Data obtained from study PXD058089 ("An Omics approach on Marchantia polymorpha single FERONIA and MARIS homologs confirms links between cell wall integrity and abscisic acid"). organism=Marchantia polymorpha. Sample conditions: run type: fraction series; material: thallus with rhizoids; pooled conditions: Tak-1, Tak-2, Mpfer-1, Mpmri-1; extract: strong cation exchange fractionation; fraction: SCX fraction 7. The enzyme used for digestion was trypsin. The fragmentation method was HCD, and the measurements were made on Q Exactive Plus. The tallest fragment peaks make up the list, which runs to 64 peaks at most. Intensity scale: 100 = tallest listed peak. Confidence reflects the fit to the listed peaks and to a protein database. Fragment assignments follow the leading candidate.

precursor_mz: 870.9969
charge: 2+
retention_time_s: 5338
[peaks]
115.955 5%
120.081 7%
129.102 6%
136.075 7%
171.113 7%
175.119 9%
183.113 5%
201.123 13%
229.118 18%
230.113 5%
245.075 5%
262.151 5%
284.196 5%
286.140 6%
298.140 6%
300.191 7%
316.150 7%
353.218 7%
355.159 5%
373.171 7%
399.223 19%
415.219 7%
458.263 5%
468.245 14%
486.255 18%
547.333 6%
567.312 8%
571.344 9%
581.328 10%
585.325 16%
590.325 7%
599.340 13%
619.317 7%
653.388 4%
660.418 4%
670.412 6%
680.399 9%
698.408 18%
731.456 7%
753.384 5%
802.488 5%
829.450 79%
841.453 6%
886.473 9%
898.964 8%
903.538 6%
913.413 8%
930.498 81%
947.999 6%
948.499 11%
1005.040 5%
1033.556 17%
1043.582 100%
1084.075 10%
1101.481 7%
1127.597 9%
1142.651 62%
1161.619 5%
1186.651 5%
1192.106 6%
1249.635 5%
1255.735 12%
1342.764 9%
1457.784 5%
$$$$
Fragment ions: {"b2": 171.11, "y1": 175.12, "SL-H2O internal": 183.11, "SL internal": 201.12, "LD internal": 229.12, "ASA internal": 230.11, "b3": 284.20, "GLD internal": 286.14, "LDS-H2O internal": 298.14, "SLV internal": 300.19, "LDS internal": 316.15, "GLDS internal": 373.17, "b4": 399.22, "DSLV internal": 415.22, "a5": 458.26, "b5-H2O": 468.25, "b5": 486.26, "a6": 571.34, "b6-H2O": 581.33, "b6": 599.34, "y6": 619.32, "a7": 670.41, "b7-H2O": 680.40, "b7": 698.41, "y8": 829.45, "y9": 930.50, "y10": 1043.58, "y11": 1142.65, "y12": 1255.74, "y13": 1342.76, "y14": 1457.78}
Best match: LGLDSLVITPISQASAR
ID confidence: 99%
Explained intensity: 72%
Bond coverage: 10 of 16
Order not fixed by the main ion series: L1-G2, P10-I11, S12-A16